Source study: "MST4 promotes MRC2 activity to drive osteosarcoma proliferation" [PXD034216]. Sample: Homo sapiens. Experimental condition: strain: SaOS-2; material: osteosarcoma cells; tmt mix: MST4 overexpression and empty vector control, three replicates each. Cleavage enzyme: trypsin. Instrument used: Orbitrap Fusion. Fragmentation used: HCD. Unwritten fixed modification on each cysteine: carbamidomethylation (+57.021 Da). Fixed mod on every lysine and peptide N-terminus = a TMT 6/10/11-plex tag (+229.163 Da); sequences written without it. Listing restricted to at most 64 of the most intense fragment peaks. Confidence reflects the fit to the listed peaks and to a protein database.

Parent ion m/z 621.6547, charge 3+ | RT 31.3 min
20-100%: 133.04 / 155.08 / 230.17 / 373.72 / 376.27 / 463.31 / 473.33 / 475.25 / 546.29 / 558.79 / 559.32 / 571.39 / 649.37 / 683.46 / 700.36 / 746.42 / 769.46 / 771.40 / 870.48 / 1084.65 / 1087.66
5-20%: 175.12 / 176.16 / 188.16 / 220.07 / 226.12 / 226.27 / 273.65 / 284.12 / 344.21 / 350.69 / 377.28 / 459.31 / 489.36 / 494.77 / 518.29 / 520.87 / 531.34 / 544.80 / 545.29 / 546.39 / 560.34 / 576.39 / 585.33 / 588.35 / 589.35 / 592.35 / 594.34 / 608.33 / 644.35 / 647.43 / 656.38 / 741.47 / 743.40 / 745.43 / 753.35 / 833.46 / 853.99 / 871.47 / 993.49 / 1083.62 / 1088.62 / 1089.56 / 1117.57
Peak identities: 133.04: C(cam) immonium | 226.12: internal-APG | 230.17: whole tag | 284.12: internal-PGE | 344.21: b1 | 373.72: y5++ | 376.27: y1 | 463.31: y2 | 475.25: b2 | 518.29: a3 | 546.29: b3 | 592.35: y3 | 649.37: y4 | 700.36: b5 | 746.42: y5 | 771.40: b6 | 833.46: y6 | 870.48: b7 | 993.49: y7
Proposed sequence: NMAPGAVCSPGESK (99%)
Elemental formula: C72[13C]8H133N19[15N]2O25S2 | Precursor mass error: -0.5 ppm | Bonds covered: 12 of 13 | Order not shown by the fragments: P4-G5